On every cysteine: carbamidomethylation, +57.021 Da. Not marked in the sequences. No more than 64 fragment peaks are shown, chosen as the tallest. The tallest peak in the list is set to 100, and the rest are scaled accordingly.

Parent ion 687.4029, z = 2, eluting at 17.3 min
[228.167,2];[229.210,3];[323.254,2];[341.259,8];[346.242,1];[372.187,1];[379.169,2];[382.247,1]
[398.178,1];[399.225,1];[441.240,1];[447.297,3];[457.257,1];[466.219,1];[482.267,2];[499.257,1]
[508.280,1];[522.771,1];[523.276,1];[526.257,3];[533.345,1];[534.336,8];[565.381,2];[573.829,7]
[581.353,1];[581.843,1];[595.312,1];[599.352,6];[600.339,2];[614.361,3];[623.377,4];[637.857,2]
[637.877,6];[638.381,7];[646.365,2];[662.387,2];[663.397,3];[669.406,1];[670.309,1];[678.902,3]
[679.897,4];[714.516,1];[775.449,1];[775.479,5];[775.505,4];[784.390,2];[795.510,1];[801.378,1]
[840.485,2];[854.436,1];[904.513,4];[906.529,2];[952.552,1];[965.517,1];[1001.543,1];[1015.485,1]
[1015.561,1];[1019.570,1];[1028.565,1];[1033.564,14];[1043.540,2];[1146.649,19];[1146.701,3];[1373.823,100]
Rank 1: VKIEEIQSTAKK
Match probability: 0.99
Modified residues: none
Calculated monoisotopic mass: 1372.7926 Da
Precursor mass error: -1.0 ppm
Explained intensity: 74%
Backbone bonds with an ion: 10 of 11
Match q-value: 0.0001
Neutral mass: 1372.791 Da
Fragment annotation: 228.167 = b2, 323.254 = b3-H2O, 341.259 = b3, 346.242 = y3, 447.297 = y4, 508.280 = y9-H2O^2, 534.336 = y5, 573.829 = y10^2, 599.352 = b5, 614.361 = b11^2, 637.877 = y11^2, 638.381 = y11^2 iso1, 662.387 = y6, 678.902 = p-NH3^2, 775.479 = y7, 840.485 = b7, 904.513 = y8, 1015.561 = y9-H2O, 1028.565 = b9, 1033.564 = y9, 1146.649 = y10, 1373.823 = p

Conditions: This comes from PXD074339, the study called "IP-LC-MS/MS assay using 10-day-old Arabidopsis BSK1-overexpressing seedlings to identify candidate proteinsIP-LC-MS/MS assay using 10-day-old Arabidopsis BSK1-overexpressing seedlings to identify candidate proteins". The sample derives from Arabidopsis thaliana. Conditions of this sample: material: seedlings; time: 10 days; extract: anti-GFP immunoprecipitation. Protease for the digest: trypsin. MS instrument: timsTOF Pro | fragmentation: CID.